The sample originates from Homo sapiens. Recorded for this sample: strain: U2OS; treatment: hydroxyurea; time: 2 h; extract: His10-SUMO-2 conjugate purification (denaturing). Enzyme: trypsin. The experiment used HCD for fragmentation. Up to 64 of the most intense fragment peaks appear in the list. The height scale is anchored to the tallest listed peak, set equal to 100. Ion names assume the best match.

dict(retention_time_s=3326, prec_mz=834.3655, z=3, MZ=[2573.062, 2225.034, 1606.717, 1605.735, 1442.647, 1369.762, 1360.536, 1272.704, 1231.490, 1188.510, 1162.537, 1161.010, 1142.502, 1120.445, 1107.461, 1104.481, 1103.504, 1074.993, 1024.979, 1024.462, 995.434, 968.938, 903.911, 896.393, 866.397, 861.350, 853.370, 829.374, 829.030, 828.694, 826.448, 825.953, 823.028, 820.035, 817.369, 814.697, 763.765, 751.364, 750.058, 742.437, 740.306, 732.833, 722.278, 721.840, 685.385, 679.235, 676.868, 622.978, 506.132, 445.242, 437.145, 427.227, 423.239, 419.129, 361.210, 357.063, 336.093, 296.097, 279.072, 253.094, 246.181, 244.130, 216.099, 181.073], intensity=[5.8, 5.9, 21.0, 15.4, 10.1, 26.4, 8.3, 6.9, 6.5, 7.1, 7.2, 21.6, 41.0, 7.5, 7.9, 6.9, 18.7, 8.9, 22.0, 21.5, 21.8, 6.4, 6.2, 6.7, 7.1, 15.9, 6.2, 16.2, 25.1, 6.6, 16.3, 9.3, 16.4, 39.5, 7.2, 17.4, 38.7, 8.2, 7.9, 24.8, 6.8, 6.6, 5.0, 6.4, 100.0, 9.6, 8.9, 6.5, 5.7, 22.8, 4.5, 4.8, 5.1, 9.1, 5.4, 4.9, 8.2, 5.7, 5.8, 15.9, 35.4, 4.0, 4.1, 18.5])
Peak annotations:
- 246.181: y2
- 361.210: y3
- 751.364: y6
- 866.397: y7
- 995.434: y8
- 1142.502: y9
- 1442.647: y12
- 721.840: y12^2
- 1605.735: y13
- 1024.462: y18^2
- 1074.993: y19^2
- 1103.504: y20^2
- 1161.010: y21^2
- 181.073: b1
- 296.097: b2
- 896.393: b9
- 1231.490: b12
- 679.235: b7-17
- 828.694: prec-17^3
- 216.099: internal-GTG
Candidates, best first:
1. [Carbamyl]-HDGTGGQSIYGDKFEDENFDVK 99%
Modifications: carbamylation on the N-terminus; Theoretical neutral mass: 2500.0779 Da; Organism: Homo sapiens; Precursor neutral mass: 2500.075 Da